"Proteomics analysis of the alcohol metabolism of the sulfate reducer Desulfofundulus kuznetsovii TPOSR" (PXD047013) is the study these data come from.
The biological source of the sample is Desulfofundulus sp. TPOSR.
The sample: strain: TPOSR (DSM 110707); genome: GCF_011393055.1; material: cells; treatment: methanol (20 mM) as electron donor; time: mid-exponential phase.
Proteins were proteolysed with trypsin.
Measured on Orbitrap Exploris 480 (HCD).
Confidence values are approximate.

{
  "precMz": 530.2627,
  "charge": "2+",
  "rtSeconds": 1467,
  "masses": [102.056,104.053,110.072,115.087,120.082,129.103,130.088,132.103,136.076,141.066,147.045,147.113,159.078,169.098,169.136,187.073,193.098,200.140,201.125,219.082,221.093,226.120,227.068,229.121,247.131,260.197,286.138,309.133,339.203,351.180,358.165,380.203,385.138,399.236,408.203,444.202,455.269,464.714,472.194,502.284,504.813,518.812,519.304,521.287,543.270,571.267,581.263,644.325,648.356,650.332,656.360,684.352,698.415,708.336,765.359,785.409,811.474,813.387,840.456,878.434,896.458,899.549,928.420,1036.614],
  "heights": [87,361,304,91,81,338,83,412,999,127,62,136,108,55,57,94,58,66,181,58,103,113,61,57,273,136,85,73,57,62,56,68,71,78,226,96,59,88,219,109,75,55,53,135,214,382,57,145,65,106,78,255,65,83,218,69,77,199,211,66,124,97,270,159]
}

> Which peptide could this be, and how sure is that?
1) YGGGHVIEDL | 0.99

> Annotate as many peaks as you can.
y1: 132.103
y2: 247.131
y9: 896.458
b2: 221.093
b5: 472.194
b6: 571.267
b6++: 286.138
b7: 684.352
b8: 813.387
b9: 928.420
b9++: 464.714
y2-H2O: 229.121
y3-H2O: 358.165
y9-H2O: 878.434
a2: 193.098
a5: 444.202
a6: 543.270
a7: 656.360
internal GGGH: 309.133
internal GGHV: 351.180
imm E: 102.056
imm H: 110.072
imm Y: 136.076